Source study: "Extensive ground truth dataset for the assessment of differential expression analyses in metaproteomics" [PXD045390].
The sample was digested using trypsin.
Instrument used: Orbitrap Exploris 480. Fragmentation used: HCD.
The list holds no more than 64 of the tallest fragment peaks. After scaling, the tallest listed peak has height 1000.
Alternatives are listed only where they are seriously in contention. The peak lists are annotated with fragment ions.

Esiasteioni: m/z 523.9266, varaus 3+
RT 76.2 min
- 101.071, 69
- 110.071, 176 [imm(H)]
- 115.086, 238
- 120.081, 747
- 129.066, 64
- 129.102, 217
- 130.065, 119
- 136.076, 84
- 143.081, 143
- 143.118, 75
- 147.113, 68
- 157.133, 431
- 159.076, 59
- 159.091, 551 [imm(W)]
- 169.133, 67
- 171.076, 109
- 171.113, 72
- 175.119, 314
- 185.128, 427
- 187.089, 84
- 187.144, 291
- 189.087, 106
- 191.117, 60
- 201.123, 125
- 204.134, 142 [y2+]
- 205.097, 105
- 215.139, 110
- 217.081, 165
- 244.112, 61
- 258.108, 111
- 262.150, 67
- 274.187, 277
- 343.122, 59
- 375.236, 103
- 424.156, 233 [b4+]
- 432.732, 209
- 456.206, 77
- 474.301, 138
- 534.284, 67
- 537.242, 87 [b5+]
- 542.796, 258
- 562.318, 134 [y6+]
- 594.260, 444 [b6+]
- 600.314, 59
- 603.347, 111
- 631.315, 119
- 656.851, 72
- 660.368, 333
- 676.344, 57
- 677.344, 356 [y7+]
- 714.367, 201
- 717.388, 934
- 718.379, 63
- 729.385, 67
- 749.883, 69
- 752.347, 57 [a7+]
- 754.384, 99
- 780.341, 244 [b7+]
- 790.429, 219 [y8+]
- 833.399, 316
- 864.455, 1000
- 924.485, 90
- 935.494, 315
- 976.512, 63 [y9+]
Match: HDGNIGWIDSASIKG - 0.99
Monoisotopic mass: 1568.7583 Da | Cleavages seen: 7 of 14 | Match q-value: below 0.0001 | Measured neutral mass: 1568.758 Da